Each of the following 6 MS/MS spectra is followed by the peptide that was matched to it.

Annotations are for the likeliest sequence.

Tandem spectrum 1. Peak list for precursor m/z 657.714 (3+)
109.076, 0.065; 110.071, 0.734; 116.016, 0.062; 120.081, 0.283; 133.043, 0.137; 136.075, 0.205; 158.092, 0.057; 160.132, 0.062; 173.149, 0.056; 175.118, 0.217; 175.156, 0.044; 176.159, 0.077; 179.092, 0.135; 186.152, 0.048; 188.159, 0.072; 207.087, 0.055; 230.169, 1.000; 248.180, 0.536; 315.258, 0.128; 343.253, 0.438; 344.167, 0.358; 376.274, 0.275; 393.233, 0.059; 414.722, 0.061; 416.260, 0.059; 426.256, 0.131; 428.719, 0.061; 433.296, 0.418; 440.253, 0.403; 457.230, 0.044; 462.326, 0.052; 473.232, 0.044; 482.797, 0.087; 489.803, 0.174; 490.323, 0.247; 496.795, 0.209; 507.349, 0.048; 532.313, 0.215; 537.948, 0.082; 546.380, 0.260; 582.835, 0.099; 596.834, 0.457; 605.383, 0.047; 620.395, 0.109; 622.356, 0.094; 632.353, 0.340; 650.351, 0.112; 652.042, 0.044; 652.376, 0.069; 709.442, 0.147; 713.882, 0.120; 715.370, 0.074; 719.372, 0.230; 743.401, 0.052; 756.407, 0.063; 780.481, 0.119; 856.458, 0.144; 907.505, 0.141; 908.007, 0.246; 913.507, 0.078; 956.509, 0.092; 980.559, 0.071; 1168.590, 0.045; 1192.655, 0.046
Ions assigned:
- whole tag, 230.169
- imm(F), 120.081
- y1, 376.274
- imm(Y), 136.075
- b4²⁺, 489.803
- imm(C(cam)), 133.043
- y3, 620.395
- precursor-NH3³⁺ 13C, 652.376
- b1, 393.233
- precursor-NH3³⁺, 652.042
Shortlist:
  [TMT6plex]-YLK[TMT6plex]DVNC[Carbamidomethyl]PFK[TMT6plex] - 0.90
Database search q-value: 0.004
Taxon: Mus musculus
Stretches of unproven order: L2-D4, V5-C7, P8-F9

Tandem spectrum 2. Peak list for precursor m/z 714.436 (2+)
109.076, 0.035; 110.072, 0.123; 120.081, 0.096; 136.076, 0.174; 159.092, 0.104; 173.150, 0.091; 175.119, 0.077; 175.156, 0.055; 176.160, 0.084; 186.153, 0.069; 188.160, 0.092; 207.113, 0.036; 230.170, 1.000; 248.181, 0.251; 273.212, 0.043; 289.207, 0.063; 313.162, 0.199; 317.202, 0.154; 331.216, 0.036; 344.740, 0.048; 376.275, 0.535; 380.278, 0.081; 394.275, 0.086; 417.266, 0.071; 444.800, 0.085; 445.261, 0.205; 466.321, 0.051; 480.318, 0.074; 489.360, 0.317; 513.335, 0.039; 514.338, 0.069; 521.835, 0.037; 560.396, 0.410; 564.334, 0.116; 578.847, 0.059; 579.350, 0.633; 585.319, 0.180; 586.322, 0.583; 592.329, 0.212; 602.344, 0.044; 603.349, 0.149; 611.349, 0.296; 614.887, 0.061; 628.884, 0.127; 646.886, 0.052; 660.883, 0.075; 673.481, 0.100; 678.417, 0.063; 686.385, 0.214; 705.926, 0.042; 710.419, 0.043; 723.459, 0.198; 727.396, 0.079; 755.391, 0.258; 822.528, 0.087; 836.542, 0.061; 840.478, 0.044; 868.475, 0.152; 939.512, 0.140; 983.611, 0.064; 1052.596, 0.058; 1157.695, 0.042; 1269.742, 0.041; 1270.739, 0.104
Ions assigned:
- whole tag, 230.170
- y1, 376.275
- y3, 560.396
- y2, 489.360
- b4, 755.391
- b3, 592.329
- b2, 445.261
- imm(Y), 136.076
- b1, 317.202
- b5, 868.475
- b6, 939.512
- a3, 564.334
- y4, 673.481
- imm(F), 120.081
- a4, 727.396
- a2, 417.266
- y6, 983.611
- a1, 289.207
- y5, 836.542
- b7, 1052.596
- a5, 840.478
- precursor-NH3²⁺, 705.926
Shortlist:
  [TMT6plex]-SQFYIALK[TMT6plex] - 0.99
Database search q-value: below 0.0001
Taxon: Mus musculus
Stretches of unproven order: none

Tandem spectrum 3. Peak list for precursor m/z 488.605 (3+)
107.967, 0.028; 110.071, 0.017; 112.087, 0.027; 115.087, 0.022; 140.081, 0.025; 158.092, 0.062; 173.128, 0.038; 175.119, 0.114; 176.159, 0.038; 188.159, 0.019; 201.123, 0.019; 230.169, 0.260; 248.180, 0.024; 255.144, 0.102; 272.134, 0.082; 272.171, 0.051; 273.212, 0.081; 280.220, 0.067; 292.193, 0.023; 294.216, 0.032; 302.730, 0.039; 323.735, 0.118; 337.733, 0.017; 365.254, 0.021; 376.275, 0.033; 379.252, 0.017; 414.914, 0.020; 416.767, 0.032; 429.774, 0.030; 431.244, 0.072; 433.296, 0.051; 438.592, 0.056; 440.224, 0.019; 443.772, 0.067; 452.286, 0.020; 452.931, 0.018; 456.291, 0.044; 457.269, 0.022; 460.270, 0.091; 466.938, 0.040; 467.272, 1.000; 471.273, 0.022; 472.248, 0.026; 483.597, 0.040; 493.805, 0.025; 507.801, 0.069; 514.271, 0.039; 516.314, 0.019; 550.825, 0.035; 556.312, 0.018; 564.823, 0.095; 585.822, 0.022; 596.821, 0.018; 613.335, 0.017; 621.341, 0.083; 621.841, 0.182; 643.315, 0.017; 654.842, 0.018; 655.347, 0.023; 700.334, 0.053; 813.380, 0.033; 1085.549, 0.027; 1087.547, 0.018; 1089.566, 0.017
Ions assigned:
- precursor-CH4SO³⁺, 467.272
- whole tag, 230.169
- y1, 175.119
- y2-NH3, 255.144
- y1-NH3, 158.092
- y2, 272.171
- y4, 514.271
- y7-CH4SO, 813.380
- b1²⁺, 294.216
- imm(R-NH3), 112.087
- b6²⁺, 596.821
- b2²⁺, 337.733
- y5, 643.315
Shortlist:
  [TMT6plex]-K[TMT6plex]SM[Oxidation]EQNPR - 0.90
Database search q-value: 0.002
Taxon: Mus musculus
Stretches of unproven order: Q5-N6

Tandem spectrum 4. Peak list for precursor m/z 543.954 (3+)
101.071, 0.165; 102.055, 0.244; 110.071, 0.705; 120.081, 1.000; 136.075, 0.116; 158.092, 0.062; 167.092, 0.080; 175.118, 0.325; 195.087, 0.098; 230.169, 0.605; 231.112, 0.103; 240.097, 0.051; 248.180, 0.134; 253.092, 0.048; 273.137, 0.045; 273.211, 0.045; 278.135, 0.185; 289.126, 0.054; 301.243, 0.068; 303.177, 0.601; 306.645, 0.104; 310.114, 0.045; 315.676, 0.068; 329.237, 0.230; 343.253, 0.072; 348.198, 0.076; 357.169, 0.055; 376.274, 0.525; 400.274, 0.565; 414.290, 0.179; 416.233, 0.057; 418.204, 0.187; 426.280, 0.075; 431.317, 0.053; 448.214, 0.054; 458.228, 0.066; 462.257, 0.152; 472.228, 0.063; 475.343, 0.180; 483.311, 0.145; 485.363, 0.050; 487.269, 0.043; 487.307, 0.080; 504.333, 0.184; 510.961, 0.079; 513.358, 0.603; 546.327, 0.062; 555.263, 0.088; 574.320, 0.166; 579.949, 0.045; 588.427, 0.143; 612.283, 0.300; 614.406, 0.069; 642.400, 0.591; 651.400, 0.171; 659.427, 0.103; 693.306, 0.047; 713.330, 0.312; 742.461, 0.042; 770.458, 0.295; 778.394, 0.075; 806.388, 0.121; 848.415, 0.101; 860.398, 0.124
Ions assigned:
- imm(F), 120.081
- imm(H), 110.071
- whole tag, 230.169
- b3, 513.358
- y3, 303.177
- b4, 642.400
- b2, 400.274
- y1, 175.118
- y7, 713.330
- y6, 612.283
- b5, 770.458
- imm(E), 102.055
- b1, 329.237
- y4, 418.204
- y5²⁺, 278.135
- imm(Q), 101.071
- y8, 860.398
- y6²⁺, 306.645
- int. GH, 195.087
- y5, 555.263
- int. GH-CO, 167.092
- a4, 614.406
- a1, 301.243
- y1-NH3, 158.092
- y7²⁺, 357.169
- a3, 485.363
- int. HD, 253.092
- int. GHD, 310.114
- a5, 742.461
Shortlist:
  [TMT6plex]-VALEQFTGHDGAR - 0.99
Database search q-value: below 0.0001
Taxon: Mus musculus
Stretches of unproven order: G11-A12

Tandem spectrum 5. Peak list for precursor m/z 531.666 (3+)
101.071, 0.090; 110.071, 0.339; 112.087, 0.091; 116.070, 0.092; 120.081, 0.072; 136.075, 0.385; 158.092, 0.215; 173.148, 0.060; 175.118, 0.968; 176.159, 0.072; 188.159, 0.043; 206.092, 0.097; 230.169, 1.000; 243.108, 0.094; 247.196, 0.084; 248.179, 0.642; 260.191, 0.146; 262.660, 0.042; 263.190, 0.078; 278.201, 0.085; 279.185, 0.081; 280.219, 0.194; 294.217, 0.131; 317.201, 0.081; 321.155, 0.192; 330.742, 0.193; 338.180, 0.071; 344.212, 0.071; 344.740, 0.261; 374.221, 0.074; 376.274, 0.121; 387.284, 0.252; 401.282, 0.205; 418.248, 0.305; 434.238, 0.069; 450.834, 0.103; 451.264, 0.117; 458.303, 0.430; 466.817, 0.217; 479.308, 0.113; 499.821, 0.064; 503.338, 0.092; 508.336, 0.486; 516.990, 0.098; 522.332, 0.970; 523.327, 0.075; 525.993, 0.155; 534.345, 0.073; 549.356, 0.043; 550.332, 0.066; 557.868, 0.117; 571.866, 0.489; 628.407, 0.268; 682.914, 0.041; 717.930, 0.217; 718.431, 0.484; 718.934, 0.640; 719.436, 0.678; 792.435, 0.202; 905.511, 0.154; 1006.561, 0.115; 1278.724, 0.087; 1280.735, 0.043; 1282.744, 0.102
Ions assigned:
- whole tag, 230.169
- b5²⁺, 522.332
- y1, 175.118
- b6²⁺, 571.866
- b4²⁺, 458.303
- imm(Y), 136.075
- b7²⁺, 628.407
- b2²⁺, 344.740
- y1-NH3, 158.092
- b3²⁺, 401.282
- y6, 792.435
- y2-NH3, 321.155
- precursor-NH3³⁺, 525.993
- y7, 905.511
- b1²⁺, 294.217
- y3, 451.264
- y8, 1006.561
- imm(R-NH3), 112.087
- imm(Q), 101.071
- y2, 338.180
- y3-NH3, 434.238
- y4, 550.332
Shortlist:
  [TMT6plex]-K[TMT6plex]TLNQVLYR - 0.99
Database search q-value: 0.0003
Taxon: Mus musculus
Stretches of unproven order: none

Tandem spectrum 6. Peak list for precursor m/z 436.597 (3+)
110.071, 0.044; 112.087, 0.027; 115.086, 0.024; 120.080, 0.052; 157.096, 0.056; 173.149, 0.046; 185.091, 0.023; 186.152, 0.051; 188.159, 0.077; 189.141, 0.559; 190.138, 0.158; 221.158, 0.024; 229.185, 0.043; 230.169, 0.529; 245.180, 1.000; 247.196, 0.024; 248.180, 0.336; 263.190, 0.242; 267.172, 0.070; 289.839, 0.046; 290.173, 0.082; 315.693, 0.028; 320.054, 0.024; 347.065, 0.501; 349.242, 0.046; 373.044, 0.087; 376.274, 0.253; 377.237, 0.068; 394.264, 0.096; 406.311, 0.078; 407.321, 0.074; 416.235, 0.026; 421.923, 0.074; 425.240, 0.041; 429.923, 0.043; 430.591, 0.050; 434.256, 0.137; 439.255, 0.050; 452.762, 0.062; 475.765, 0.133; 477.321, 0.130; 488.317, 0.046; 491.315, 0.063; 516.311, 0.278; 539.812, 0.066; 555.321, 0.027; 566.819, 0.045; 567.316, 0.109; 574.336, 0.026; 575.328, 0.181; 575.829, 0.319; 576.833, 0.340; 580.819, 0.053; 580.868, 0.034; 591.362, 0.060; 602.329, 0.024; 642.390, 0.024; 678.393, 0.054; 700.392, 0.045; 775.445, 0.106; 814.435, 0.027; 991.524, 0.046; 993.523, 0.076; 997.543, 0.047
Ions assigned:
- whole tag, 230.169
- b2-NH3, 516.311
- y1, 376.274
- y2, 477.321
- y5, 775.445
- b2²⁺, 267.172
- b1, 377.237
- y3, 591.362
- y4, 678.393
- imm(F), 120.080
- precursor-H2O³⁺, 430.591
- a1, 349.242
- b4-NH3, 700.392
- imm(R-NH3), 112.087
- b5-NH3, 814.435
- b5²⁺, 416.235
- y3-NH3, 574.336
Shortlist:
  [TMT6plex]-FRPSNTK[TMT6plex] - 0.99
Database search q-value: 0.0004
Taxon: Mus musculus
Stretches of unproven order: none

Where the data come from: This one is from Mus musculus. Sample conditions: material: CD4+ T cell blasts; extract: streptavidin affinity purification; mixed: p110δ-AviTag vs control pull-down, unstimulated vs TCR-stimulated. The enzyme used for digestion was trypsin. The measurements used Q Exactive Plus as the mass spectrometer and HCD for fragmentation.